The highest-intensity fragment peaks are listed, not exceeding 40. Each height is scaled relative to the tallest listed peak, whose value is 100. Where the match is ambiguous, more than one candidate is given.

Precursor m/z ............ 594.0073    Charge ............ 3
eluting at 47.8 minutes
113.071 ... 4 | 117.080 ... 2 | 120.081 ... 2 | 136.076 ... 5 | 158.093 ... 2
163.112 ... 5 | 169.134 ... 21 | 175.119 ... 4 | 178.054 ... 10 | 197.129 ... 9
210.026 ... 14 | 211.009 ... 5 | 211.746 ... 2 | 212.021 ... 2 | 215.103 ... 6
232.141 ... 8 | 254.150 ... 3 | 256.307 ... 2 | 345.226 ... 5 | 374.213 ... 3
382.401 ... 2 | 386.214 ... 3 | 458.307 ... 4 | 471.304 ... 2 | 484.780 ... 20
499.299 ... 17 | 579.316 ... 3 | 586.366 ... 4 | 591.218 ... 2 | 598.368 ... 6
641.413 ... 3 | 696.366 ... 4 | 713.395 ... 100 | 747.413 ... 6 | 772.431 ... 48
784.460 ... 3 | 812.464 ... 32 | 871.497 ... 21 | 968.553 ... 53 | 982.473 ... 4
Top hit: RTGAIVDVPVGEQLLGR, probability 0.50; alternatively RTGAIVDVPVGEQILGR, probability 0.50
Peaks accounted for for the first candidate:
* 713.395 = b7
* 968.553 = y9
* 772.431 = y7
* 812.464 = b8
* 871.497 = y8
* 169.134 = internal-VP-CO
* 484.780 = y9²⁺
* 499.299 = b5
* 197.129 = internal-VP
* 232.141 = y2
* 598.368 = b6
* 215.103 = internal-VD
* 345.226 = y3
* 458.307 = y4
* 175.119 = y1
* 586.366 = y5
* 696.366 = b7-NH3
* 254.150 = internal-PVG
* 386.214 = b4
* 471.304 = a5
* 158.093 = b3²⁺

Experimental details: Cleavage enzyme: trypsin. Fragmentation by HCD; spectra measured on Q Exactive.